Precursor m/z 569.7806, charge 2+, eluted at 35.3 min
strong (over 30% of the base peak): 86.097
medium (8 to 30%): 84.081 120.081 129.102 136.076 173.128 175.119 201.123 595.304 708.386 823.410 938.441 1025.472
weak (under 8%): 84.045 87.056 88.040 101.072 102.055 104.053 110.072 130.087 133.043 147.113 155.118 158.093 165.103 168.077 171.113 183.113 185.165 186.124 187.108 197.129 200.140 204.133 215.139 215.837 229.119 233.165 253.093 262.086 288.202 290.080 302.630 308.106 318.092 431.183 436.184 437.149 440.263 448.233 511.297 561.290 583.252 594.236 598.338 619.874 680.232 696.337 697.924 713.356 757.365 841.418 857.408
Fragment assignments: 175.119 = y1 | 288.202 = y2 | 448.233 = y3 | 595.304 = y4 | 708.386 = y5 | 823.410 = y6 | 938.441 = y7 | 1025.472 = y8 | 201.123 = b2 | 158.093 = y1-NH3 | 183.113 = b2-H2O | 173.128 = a2 | 229.119 = DL internal | 308.106 = FC[+57.0215] internal | 318.092 = SDD internal | 86.097 = imm(L/I) | 88.040 = imm(D) | 120.081 = imm(F) | 133.043 = imm(C(cam))
Interpretation: ISDDLFC[+57.0215]LR
Match confidence: high
Other contenders: none close
Precursor error: -1.9 ppm
Share of listed intensity explained: 61%
Bond coverage: 8 of 8
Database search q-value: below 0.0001
Precursor neutral mass: 1137.547 Da
Order taken from the database: none
Another precursor seems to contribute: C[+57.0215]EFQDAC[+57.0215]VLFC[+57.0215]EK/3 at m/z 569.24, with 147.113 = y1 | 290.080 = b2 | 436.184 = y3 | 437.149 = b3 | 583.252 = y4 | 680.232 = b5 | 696.337 = y5

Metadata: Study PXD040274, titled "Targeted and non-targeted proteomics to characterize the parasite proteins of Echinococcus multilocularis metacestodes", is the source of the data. The sample comes from Echinococcus multilocularis. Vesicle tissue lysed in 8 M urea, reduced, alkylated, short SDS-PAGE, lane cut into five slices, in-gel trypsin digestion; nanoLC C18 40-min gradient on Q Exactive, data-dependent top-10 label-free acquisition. Sample details: material: metacestode vesicle tissue; method: nanoLC C18, Q Exactive, data-dependent label-free. Protease: trypsin. Fragmentation was done with HCD.